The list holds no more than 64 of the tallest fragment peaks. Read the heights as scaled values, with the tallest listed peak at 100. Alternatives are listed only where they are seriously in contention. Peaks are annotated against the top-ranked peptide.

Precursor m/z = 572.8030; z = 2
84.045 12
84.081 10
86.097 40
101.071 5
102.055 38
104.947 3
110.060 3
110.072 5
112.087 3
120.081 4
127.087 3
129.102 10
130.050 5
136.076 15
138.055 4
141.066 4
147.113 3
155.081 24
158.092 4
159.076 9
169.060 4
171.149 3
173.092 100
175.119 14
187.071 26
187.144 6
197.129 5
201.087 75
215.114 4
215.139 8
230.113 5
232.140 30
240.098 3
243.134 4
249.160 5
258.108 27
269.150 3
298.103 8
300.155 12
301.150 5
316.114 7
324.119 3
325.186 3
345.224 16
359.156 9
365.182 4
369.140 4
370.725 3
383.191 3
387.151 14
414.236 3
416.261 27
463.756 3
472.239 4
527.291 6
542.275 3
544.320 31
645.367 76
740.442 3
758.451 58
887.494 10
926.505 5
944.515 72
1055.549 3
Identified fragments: 175.119 (y1), 232.140 (y2), 345.224 (y3), 416.261 (y4), 544.320 (y5), 645.367 (y6), 758.451 (y7), 887.494 (y8), 944.515 (y9), 201.087 (b2), 258.108 (b3), 387.151 (b4), 158.092 (y1-NH3), 215.114 (y2-NH3), 527.291 (y5-NH3), 740.442 (y7-H2O), 370.725 (y7-H2O^2), 926.505 (y9-H2O), 463.756 (y9-H2O^2), 1055.549 (y10-H2O), 240.098 (b3-H2O), 369.140 (b4-H2O), 173.092 (a2), 230.113 (a3), 359.156 (a4), 159.076 (int EG-CO), 169.060 (int EG-H2O), 187.071 (int EG), 187.144 (int LT-CO), 197.129 (int LT-H2O), 215.139 (int LT), 243.134 (int EL), 298.103 (int EGE-H2O), 300.155 (int GEL), 301.150 (int TQA), 316.114 (int EGE), 414.236 (int LTQA), 472.239 (int ELTQ), 84.045 (imm. E-H2O), 86.097 (imm. L/I), 101.071 (imm. Q), 102.055 (imm. E), 112.087 (imm. R-NH3)
Possible peptides:
1. AEGELTQALGR [99%]
Formula: C47H81N15O18
Precursor error: +2.7 ppm
Explained intensity: 87%
Cleavages seen: 9 of 10
Source protein: LemA family protein (COPRO5265_0408, B5Y7M7)
Location: 86-96
Organism: Coprothermobacter proteolyticus
Neutral mass: 1143.591 Da
Order taken from the database: A1-E2

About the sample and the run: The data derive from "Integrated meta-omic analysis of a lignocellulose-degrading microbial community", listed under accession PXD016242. Recorded for this sample: organism: SEM1b microbial consortium (Ruminiclostridium thermocellum, Coprothermobacter proteolyticus, Methanothermobacter thermautotrophicus and others); material: cells from culture; medium: spruce cellulose medium; time: 13 h. Enzymatic digestion was performed using trypsin. Setup: Q Exactive, HCD.